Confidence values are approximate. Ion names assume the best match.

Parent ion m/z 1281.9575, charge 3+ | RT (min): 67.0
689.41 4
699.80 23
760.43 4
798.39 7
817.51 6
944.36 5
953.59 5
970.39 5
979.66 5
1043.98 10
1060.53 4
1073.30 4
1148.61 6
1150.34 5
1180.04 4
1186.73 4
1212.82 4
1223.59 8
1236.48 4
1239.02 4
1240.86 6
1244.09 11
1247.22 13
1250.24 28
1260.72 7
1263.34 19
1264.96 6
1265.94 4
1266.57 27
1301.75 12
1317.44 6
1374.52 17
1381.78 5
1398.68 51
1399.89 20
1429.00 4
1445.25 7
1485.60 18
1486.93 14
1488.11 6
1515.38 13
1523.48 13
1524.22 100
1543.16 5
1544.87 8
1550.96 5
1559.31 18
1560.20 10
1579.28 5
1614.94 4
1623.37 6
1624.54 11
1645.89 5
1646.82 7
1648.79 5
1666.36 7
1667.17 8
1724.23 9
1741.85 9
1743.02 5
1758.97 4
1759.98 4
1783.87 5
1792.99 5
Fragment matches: [(689.41, "y7"), (760.43, "y8"), (1060.53, "y11"), (1301.75, "y14"), (1398.68, "y15"), (1485.60, "y16"), (1645.89, "y17"), (1758.97, "y18"), (1374.52, "y28 2+"), (1523.48, "y31 2+"), (1559.31, "y32 2+"), (1623.37, "y34 2+"), (1724.23, "y36 2+"), (798.39, "b9"), (1741.85, "b19"), (1043.98, "b22 2+"), (1180.04, "b24 2+"), (1223.59, "b25 2+"), (1263.34, "b26-H2O 2+"), (699.80, "y15 2+ or b15 2+"), (1743.02, "b19 isotope"), (1759.98, "y18 isotope")]
Plausible peptides: {"LLAVDSGAAPSDDKGSSAVTNELC[Carbamidomethyl]SPPGSSNVAGTSLSPK": "90%"}
Precursor error: +0.7 ppm; Share of listed intensity explained: 38%; From protein: Nascent polypeptide-associated complex subunit alpha, muscle-specific form (Naca, P70670); Location: 331-370; Taxon: Mus musculus; Order taken from the database: L1-V4, D5-S6, G7-A8, P10-D12, D13-V19, T20-E22, P27-S29, S30-V32, G34-K40

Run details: Species: Mus musculus. Experimental condition: strain: C57BL/6J; material: soleus muscle; treatment: hypergravity. Digestion protease: trypsin. Analysis was carried out on LTQ Orbitrap Elite. Fragments were measured at unit resolution, so match them within 0.5 m/z.